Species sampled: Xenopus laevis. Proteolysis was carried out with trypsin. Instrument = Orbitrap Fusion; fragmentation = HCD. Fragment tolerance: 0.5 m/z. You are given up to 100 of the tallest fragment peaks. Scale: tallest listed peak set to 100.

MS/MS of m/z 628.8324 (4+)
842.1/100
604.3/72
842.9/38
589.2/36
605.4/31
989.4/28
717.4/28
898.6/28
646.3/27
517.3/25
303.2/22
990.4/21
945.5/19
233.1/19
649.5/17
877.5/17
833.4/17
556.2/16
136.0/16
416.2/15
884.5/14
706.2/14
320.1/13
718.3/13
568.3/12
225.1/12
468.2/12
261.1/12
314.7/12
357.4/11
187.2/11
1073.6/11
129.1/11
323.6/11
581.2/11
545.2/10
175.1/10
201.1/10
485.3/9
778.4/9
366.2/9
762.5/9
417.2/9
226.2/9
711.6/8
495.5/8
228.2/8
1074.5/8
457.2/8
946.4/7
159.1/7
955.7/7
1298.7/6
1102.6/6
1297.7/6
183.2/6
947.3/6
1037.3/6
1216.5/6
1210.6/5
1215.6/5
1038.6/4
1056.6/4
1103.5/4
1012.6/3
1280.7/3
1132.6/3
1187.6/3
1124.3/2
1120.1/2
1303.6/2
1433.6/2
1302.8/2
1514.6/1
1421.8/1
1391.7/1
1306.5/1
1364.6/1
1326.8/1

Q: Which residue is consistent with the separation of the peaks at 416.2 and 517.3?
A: That is a gap of 101.1, so it matches threonine (T) (residue mass 101.0).

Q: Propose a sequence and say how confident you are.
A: YRPQTLDDLISHQDILSTIQR 99%

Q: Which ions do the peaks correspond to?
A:
175.1 y1
303.2 y2
416.2 y3
517.3 y4
604.3 y5
717.4 y6
945.5 y8
1073.6 y9
1210.6 y10
1297.7 y11
649.5 y11^2
706.2 y12^2
762.5 y13^2
877.5 y15^2
320.1 b2
545.2 b4
646.3 b5
323.6 b5^2
989.4 b8
1102.6 b9
1215.6 b10
1302.8 b11
842.1 b14^2
898.6 b15^2
1056.6 y9-NH3
136.0 immonium Y
605.4 y5 M+1
718.3 y6 M+1
946.4 y8 M+1
990.4 b8 M+1
1103.5 b9 M+1

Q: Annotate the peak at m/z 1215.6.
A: m/z: 1215.6 | Ion: b10 | Description: the first 10 residues (YRPQTLDDLI), charge 1+

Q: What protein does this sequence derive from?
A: Activator 1 subunit 5 (rfc5.L, Q7ZTM5), residues 21 to 41.